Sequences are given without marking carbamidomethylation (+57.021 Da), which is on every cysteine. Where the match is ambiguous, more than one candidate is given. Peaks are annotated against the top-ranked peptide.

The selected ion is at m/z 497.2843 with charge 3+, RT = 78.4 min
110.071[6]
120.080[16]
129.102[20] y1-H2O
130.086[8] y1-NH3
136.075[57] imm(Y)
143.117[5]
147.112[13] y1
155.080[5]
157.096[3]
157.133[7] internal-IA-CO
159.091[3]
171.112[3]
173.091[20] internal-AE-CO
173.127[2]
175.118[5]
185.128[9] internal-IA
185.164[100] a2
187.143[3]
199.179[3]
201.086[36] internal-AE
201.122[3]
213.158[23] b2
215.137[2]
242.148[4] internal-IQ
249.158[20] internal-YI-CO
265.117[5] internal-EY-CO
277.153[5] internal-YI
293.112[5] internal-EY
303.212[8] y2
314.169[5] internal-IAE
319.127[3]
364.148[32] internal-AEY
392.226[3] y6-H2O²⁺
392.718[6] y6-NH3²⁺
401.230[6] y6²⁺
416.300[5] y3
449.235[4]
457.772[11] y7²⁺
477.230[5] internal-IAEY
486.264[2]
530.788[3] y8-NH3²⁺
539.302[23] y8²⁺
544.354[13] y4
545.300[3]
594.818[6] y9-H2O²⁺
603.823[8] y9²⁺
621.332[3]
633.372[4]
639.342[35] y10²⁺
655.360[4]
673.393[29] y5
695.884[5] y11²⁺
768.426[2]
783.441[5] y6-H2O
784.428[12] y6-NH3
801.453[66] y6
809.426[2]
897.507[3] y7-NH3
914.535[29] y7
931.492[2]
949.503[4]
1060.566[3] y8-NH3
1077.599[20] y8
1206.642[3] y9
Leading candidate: VIAEYIQEQLRK, secure
Modifications: none | Elemental formula: C67H112N18O20 | Bonds covered: 11 of 11 | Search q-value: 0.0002 | Residues whose order the peaks leave open: none

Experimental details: Digest: trypsin. The spectra come from Q Exactive Plus, and fragmentation was by HCD.